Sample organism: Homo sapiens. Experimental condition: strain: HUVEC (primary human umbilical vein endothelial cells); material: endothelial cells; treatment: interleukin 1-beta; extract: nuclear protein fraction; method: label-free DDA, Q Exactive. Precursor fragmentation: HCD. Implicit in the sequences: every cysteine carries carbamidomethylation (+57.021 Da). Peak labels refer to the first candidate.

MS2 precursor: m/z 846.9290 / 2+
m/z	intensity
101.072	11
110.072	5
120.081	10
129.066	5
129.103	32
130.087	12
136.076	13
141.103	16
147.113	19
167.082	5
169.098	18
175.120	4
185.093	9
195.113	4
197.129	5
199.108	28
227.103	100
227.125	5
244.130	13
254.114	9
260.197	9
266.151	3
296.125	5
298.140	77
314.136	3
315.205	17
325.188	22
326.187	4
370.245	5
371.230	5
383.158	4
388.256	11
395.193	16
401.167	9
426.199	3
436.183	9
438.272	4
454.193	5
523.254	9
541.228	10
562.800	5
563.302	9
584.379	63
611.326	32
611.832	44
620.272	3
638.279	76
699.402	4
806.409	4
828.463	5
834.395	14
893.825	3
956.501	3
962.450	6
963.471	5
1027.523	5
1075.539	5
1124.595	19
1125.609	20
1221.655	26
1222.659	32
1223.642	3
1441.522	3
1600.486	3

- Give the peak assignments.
  - y1, 147.113
- y2, 260.197
- y3, 388.256
- y5, 584.379
- y6, 699.402
- y8, 956.501
- y10, 1124.595
- y10++, 562.800
- y11, 1221.655
- y11++, 611.326
- b4, 401.167
- y1-H2O, 129.103
- y1-NH3, 130.087
- y3-H2O, 370.245
- y3-NH3, 371.230
- b3-H2O, 254.114
- b4-H2O, 383.158
- b5-H2O, 454.193
- a3, 244.130
- int. APP, 266.151
- int. SPE-H2O, 296.125
- int. PEA, 298.140
- int. SPE, 314.136
- int. PVQ, 325.188
- int. PEAP, 395.193
- int. PAEQ, 426.199
- int. PVQL, 438.272
- int. PPAEQ, 523.254
- int. PAEQD, 541.228
- int. PPAEQD, 638.279
- imm. Q, 101.072
- y11++ isotope, 611.832
- y11 isotope, 1222.659

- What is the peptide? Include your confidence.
  SSPEAPPAEQDPVQLK
Posterior probability: 0.98
Next best: nothing close

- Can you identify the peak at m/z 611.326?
  m/z 611.326 is assigned as y11++, that is, the last 11 residues (PPAEQDPVQLK), charge 2+.

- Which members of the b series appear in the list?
  b4.

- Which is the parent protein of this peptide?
  Ribosome-binding protein 1 (RRBP1, Q9P2E9), residues 1276 to 1291.

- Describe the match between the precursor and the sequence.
  With a calculated m/z of 846.9256, the error comes to +4.0 ppm.